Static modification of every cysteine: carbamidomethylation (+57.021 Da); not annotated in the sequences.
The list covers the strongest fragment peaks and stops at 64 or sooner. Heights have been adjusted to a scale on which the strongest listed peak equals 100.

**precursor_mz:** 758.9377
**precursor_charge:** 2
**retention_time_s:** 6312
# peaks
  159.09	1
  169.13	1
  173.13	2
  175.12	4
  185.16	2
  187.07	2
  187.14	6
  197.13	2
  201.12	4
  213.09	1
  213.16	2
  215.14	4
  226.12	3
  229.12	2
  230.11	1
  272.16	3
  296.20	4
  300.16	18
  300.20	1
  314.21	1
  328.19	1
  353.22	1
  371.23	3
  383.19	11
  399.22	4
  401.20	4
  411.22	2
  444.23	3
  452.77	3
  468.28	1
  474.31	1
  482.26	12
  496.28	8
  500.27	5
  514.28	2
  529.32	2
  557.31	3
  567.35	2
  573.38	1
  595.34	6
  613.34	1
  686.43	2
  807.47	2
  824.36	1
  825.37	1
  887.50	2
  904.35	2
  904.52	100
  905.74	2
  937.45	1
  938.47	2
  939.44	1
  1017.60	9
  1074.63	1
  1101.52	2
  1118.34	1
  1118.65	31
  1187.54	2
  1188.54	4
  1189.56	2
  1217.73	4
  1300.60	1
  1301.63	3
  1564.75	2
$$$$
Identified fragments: 175.12 y1, 474.31 y4, 573.38 y5, 807.47 y7, 904.52 y8, 452.77 y8++, 1017.60 y9, 1118.65 y10, 1217.73 y11, 187.07 b2, 300.16 b3, 399.22 b4, 500.27 b5, 887.50 y8-NH3, 482.26 b5-H2O, 595.34 b6-H2O, 272.16 a3, 371.23 a4, 173.13 int(VT-CO), 185.16 int(LV-CO), 187.14 int(TI-CO), 197.13 int(TI-H2O), 201.12 int(VT), 213.16 int(LV), 215.14 int(TI), 229.12 int(DL), 296.20 int(LVT-H2O), 314.21 int(LVT), 328.19 int(DLV)
Top hit: ADLVTIPAYVTVVR, very strong
Formula: C70H117N17O20
Monoisotopic mass: 1515.8661 Da
Explained intensity: 75%
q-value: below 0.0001
Stretches of unproven order: A1-D2, A8-Y9, T11-V13

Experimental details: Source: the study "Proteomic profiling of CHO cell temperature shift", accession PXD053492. In terms of species, the sample is from Cricetulus griseus. Enzyme: trypsin. Instrument used: Orbitrap Eclipse. Fragmentation used: HCD.